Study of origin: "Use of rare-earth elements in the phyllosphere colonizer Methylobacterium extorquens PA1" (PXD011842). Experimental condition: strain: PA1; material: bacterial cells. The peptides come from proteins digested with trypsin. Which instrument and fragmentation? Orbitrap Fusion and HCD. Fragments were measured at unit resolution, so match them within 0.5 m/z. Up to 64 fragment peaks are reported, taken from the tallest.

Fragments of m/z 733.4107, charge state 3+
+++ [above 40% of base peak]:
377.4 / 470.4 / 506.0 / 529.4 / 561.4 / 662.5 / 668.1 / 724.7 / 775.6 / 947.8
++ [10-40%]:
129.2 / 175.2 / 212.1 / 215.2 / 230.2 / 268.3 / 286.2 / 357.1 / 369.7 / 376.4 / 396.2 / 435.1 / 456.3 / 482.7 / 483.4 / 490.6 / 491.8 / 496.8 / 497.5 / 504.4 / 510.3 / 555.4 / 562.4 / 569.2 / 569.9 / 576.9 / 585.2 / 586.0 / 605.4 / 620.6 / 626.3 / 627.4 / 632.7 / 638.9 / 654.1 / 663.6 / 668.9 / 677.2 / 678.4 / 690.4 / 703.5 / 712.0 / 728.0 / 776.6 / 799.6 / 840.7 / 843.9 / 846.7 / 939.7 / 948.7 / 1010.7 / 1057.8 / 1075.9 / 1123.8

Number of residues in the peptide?
A total of 22 residues.

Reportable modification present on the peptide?
No.

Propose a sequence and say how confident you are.
SGKGPQVTLAAIQTALTALSDR
Probability correct: 0.99
Competing matches: nothing close

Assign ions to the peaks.
175.2  y1
377.4  y3
435.1  b9 2+
470.4  b10 2+
506.0  b11 2+
555.4  b6
561.4  y5
662.5  y6
663.6  y6 13C
668.1  b14-H2O 2+
677.2  b14 2+
775.6  y7
776.6  y7 13C
840.7  a9
846.7  y8
939.7  b10
947.8  y9
948.7  y9 13C
1010.7  b11
1075.9  y10
1123.8  b12

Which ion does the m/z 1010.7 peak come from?
It is b11 at m/z 1010.7: the first 11 residues (SGKGPQVTLAA), charge 1+.

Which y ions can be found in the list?
y1, y3, y5, y6, y7, y8, y9 and y10.